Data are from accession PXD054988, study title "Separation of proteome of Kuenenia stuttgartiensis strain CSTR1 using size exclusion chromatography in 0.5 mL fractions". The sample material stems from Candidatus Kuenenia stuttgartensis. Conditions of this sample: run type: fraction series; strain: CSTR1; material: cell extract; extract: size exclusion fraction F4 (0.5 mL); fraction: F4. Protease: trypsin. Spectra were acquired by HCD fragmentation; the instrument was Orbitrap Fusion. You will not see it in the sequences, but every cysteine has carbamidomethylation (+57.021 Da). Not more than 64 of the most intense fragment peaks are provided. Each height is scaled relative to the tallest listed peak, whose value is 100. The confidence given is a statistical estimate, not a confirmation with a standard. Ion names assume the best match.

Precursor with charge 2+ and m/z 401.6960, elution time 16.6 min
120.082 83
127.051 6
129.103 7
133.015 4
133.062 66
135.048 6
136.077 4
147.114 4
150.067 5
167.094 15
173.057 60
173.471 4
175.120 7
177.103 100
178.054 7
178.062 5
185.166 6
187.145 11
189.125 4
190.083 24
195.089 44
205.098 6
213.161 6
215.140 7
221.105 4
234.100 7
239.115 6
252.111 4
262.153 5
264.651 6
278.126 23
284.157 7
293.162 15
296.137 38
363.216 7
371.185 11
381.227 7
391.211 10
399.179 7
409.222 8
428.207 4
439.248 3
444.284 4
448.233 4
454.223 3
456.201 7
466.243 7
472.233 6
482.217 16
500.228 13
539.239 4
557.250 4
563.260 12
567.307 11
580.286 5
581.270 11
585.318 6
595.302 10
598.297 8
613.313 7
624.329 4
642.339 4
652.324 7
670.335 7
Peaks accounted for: 133.062 [y1], 190.083 [y2], 598.297 [y6], 205.098 [b2], 399.179 [b4], 500.228 [b5], 613.313 [b6], 670.335 [b7], 173.057 [y2-NH3], 580.286 [y6-H2O], 581.270 [y6-NH3], 482.217 [b5-H2O], 595.302 [b6-H2O], 652.324 [b7-H2O], 177.103 [a2], 371.185 [a4], 472.233 [a5], 585.318 [a6], 642.339 [a7], 167.094 [int. GH-CO], 187.145 [int. TI-CO], 195.089 [int. GH], 215.140 [int. TI], 221.105 [int. HT-H2O], 239.115 [int. HT], 278.126 [int. GHT-H2O], 296.137 [int. GHT], 409.222 [int. GHTI], 120.082 [immonium F]
Best hit: GFGHTIGN (prob. 0.98)
Formula: C35H51N11O11 | Precursor error: +0.6 ppm | Share of listed intensity explained: 75% | Bond coverage: 5 of 7 | Protein: DNA-directed RNA polymerase subunit alpha (rpoA, Q1Q168) | Position in protein: 36-43 | Termini: one end was not made by the enzyme